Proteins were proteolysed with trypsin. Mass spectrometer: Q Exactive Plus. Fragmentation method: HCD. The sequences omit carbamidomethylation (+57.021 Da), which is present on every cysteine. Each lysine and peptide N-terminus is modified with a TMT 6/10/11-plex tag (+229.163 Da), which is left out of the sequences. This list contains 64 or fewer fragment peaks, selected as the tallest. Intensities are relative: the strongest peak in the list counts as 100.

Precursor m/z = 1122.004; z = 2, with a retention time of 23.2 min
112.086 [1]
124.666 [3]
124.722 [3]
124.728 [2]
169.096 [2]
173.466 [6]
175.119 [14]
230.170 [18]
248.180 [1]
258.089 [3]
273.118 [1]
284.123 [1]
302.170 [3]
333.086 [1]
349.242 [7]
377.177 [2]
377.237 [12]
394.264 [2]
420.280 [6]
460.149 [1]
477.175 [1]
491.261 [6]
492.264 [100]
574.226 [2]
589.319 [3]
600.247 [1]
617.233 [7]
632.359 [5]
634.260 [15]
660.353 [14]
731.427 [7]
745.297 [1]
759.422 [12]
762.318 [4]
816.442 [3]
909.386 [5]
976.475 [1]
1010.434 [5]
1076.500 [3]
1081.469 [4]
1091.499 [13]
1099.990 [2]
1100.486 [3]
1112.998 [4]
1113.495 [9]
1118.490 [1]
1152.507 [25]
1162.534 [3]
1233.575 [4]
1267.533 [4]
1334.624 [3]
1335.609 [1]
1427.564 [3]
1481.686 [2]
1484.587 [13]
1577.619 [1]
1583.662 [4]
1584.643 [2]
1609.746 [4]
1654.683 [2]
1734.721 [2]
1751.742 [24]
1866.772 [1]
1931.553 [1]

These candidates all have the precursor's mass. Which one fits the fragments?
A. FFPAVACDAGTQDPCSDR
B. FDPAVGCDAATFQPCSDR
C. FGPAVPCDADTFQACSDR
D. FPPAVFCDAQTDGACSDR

Option B: FDPAVGCDAATFQPCSDR. Matched b and y ions stand at 6 for A, 28 for B, 4 for C and 4 for D.

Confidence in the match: firm, 99%
What each peak is: 112.086 = Imm-R-NH3 | 169.096 = PA internal | 175.119 = y1 | 230.170 = intact tag | 258.089 = PC internal | 273.118 = y2-NH3 | 284.123 = DPA internal | 333.086 = GCD internal | 349.242 = a1 | 377.177 = y3 | 377.237 = b1 | 460.149 = PCSD internal | 492.264 = b2 | 589.319 = b3 | 600.247 = PAVGCD internal | 617.233 = y5-NH3 | 632.359 = a4 | 634.260 = y5 | 660.353 = b4 | 731.427 = a5 | 745.297 = y6-NH3 | 759.422 = b5 | 762.318 = y6 | 816.442 = b6 | 909.386 = y7 | 976.475 = b7 | 1010.434 = y8 | 1081.469 = y9 | 1091.499 = b8 | 1112.998 = precursor-H2O++ | 1113.495 = precursor-NH3++ | 1152.507 = y10 | 1162.534 = b9 | 1233.575 = b10 | 1267.533 = y11 | 1334.624 = b11 | 1427.564 = y12 | 1481.686 = b12 | 1484.587 = y13 | 1583.662 = y14 | 1609.746 = b13 | 1654.683 = y15 | 1734.721 = y16-NH3 | 1751.742 = y16 | 1866.772 = y17